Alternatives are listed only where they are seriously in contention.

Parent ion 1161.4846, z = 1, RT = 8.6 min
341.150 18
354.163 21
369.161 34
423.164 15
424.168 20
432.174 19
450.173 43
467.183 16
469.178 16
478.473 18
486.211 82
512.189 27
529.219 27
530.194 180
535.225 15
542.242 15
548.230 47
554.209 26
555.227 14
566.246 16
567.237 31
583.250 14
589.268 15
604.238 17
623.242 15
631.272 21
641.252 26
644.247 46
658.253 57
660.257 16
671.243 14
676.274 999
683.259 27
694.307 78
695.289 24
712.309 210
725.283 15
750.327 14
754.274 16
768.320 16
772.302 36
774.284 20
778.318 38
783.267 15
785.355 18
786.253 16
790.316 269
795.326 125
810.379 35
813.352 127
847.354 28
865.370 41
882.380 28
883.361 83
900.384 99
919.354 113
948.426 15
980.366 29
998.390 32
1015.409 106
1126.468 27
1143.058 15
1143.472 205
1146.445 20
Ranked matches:
  EIENPETSDQ (confidence 0.99)
Theoretical neutral mass: 1160.4833 Da; Error: -5.2 ppm; Protein match: Glycophorin-A (GYPA, P02724); Location: 141-150; Observed mass: 1160.477 Da; Stretches of unproven order: E1-I2
Ion assignments: 432.174 [y4-H2O] | 450.173 [y4] | 486.211 [b4] | 566.246 [b5-NH3] | 583.250 [b5] | 658.253 [y6-H2O] | 676.274 [y6] | 694.307 [b6-H2O] | 695.289 [b6-NH3] | 712.309 [b6] | 772.302 [y7-H2O] | 785.355 [a7] | 790.316 [y7] | 795.326 [b7-H2O] | 813.352 [b7] | 882.380 [b8-H2O] | 883.361 [b8-NH3] | 900.384 [b8] | 919.354 [y8] | 998.390 [b9-NH3] | 1015.409 [b9] | 1143.472 [precursor-H2O]

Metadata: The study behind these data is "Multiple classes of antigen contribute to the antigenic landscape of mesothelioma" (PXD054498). The sample derives from Homo sapiens. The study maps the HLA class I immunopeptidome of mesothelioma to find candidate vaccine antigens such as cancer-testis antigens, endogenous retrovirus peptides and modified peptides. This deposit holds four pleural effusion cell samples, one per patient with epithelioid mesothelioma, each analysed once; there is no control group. Conditions of this sample: material: pleural effusion cells; clinical group: epithelioid malignant pleural mesothelioma; extract: HLA class I peptides (W6/32 immunoprecipitation). Protease digestion: not performed. Tandem mass spectra were obtained on Bruker Daltonics timsTOF series.